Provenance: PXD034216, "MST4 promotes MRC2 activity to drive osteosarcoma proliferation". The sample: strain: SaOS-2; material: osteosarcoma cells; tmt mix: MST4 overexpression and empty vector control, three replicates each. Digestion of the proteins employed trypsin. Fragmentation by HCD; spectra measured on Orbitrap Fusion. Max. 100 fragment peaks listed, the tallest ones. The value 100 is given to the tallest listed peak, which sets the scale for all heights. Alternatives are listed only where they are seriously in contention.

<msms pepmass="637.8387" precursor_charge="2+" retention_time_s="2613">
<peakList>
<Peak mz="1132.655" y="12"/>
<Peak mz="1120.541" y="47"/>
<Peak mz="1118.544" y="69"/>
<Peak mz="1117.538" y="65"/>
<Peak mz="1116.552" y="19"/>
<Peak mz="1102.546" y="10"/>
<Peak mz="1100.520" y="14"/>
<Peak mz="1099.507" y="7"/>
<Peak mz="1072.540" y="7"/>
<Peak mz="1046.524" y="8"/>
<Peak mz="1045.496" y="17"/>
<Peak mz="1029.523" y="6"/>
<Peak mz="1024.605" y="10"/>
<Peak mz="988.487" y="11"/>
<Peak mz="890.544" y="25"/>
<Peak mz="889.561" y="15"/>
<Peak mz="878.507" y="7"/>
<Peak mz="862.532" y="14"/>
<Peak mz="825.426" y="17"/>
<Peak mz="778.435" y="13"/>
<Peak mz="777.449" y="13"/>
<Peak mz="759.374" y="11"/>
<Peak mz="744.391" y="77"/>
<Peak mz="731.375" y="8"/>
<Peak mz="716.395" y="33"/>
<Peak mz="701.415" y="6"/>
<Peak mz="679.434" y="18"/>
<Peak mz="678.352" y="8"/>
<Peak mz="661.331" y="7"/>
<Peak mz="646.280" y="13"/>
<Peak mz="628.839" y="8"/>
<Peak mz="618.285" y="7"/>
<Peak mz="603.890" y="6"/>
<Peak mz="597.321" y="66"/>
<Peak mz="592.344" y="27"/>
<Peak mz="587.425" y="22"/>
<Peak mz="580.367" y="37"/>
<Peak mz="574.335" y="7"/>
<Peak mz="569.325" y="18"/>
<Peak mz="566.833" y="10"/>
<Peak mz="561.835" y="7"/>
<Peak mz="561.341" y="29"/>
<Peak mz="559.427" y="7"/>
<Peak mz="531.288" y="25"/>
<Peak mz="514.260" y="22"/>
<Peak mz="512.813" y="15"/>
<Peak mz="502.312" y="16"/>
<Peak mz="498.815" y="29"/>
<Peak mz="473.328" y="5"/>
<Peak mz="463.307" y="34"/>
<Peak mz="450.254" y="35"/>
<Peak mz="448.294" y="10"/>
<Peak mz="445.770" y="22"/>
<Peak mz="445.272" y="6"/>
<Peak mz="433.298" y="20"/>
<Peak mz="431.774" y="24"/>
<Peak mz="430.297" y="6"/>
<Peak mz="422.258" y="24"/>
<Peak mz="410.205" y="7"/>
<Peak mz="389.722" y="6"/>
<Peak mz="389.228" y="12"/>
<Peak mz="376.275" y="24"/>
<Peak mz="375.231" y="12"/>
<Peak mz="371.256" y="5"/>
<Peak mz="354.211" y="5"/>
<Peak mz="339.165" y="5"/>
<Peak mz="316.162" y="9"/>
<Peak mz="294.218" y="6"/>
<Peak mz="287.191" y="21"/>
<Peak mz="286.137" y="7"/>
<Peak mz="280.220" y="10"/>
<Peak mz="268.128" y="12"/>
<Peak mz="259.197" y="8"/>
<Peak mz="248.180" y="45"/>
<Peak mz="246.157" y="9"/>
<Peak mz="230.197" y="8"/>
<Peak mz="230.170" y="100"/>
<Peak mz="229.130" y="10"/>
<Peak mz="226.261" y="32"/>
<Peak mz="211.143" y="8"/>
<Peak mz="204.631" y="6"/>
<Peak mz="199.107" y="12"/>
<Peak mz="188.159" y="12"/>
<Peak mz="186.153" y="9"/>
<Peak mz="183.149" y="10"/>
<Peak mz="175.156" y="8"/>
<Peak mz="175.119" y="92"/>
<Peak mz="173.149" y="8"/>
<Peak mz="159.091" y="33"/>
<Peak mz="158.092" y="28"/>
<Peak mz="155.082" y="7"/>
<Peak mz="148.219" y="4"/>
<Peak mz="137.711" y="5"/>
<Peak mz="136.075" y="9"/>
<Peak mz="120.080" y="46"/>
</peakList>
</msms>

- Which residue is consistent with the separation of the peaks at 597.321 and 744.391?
  A gap of 147.070 fits phenylalanine (F), residue mass 147.068.

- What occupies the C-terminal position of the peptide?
  It is arginine (R).

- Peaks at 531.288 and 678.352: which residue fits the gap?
  Gap 147.064: phenylalanine (F), residue mass 147.068.

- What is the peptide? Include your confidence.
    (tmt)-GYFFPTSAR, probability 0.99

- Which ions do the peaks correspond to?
  175.119 [y1 +R], 246.157 [y2 +A], 531.288 [y5 +PTS], 678.352 [y6 +F], 825.426 [y7 +F], 988.487 [y8 +Y], 287.191 [b1 +(tmt)-G], 450.254 [b2 +Y], 597.321 [b3 +F], 744.391 [b4 +F], 1029.523 [b7 +PTS], 158.092 [y1-NH3], 229.130 [y2-NH3], 316.162 [y3-NH3], 514.260 [y5-NH3], 661.331 [y6-NH3], 259.197 [a1], 422.258 [a2], 569.325 [a3], 716.395 [a4], 628.839 [precursor-H2O++], 268.128 [int(PTS-H2O)], 286.137 [int(PTS)], 120.080 [imm. F], 136.075 [imm. Y], 230.170 [tag ion]

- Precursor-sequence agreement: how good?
  Taking 637.8402 as the calculated m/z, the error equals -2.3 ppm.

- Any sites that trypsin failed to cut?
  Count: 0.

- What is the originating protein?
  7-dehydrocholesterol reductase (DHCR7, Q9UBM7), residues 199 to 207.

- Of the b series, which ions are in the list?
  b1, b2, b3, b4 and b7.